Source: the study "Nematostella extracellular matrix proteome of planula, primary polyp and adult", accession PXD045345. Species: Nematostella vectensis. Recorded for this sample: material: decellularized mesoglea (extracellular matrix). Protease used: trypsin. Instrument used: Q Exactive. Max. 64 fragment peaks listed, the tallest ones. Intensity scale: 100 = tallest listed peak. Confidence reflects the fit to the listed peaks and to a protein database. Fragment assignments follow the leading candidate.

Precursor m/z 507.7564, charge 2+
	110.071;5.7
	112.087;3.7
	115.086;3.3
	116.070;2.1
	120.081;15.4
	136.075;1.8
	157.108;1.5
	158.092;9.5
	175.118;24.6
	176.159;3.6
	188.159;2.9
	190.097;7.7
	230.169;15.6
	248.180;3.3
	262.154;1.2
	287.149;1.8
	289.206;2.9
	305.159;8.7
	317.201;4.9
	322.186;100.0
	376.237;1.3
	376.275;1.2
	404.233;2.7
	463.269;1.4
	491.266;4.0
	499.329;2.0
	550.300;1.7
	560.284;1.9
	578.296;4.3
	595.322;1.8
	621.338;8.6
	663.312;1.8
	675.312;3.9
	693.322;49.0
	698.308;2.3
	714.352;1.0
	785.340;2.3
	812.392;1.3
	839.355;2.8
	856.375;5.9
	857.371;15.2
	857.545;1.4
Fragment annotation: 175.118 y1 | 322.186 y2 | 698.308 y6 | 317.201 b1 | 404.233 b2 | 491.266 b3 | 578.296 b4 | 693.322 b5 | 157.108 y1-H2O | 158.092 y1-NH3 | 305.159 y2-NH3 | 560.284 b4-H2O | 675.312 b5-H2O | 289.206 a1 | 376.237 a2 | 463.269 a3 | 550.300 a4 | 112.087 imm R-NH3 | 120.081 imm F | 230.169 cleaved tag
ID: (+229.16)-SSSSDFR
Assignment confidence: very high, 99%
Theoretical neutral mass: 1013.4981 Da; Share of listed intensity explained: 77%; Bond coverage: 6 of 6; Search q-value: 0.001; Source protein: Rab5 GDP/GTP exchange factor (NEMVEDRAFT_v1g183590, A7RZ08); Protein positions: 133-139; Protein's organism: Nematostella vectensis; Residues whose order the peaks leave open: none